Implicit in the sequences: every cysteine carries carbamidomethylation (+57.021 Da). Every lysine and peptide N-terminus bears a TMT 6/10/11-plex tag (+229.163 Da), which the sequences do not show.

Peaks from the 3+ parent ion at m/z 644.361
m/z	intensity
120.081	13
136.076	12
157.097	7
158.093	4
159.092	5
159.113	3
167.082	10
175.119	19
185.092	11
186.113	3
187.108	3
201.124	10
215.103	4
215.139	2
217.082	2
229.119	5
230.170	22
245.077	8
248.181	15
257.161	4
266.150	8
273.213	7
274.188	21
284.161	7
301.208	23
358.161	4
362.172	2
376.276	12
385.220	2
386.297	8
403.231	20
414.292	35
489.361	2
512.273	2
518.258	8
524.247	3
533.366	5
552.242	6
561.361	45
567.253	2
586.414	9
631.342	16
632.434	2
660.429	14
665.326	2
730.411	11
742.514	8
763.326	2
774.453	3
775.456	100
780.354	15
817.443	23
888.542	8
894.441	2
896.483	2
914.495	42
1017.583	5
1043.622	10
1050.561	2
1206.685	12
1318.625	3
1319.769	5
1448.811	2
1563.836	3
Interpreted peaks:
y1	175.119
y2	274.188
y3	403.231
y4	518.258
y5	631.342
y6	730.411
y7	817.443
y8	914.495
b1	301.208
b2	414.292
b3	561.361
b4	660.429
b5	775.456
b6	888.542
b7	1017.583
y1-NH3	158.093
y2-NH3	257.161
y3-H2O	385.220
y8-H2O	896.483
a1	273.213
a2	386.297
a3	533.366
a4	632.434
int. PS-CO	157.097
int. SV-CO	159.113
int. PS-H2O	167.082
int. PS	185.092
int. SV	187.108
int. DL-CO	201.124
int. VD	215.103
int. DE-CO	217.082
int. DL	229.119
int. DE	245.077
int. PSV-H2O	266.150
int. PSV	284.161
int. DLE	358.161
int. FVD	362.172
int. PSVID	512.273
imm. F	120.081
whole tag	230.170
Plausible peptides:
  AIFVDLEPSVIDEVR (confidence 99%)
Modified residues: only the fixed ones
Calculated monoisotopic mass: 1930.0614 Da
Explained intensity: 80%
Cleavages seen: 14 of 14
Precursor neutral mass: 1930.061 Da
Order taken from the database: none

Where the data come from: Digestion: trypsin. Data were collected on Q Exactive. The peak lists were processed by MaxQuant, which moves fragments of known charge to their 1+ m/z.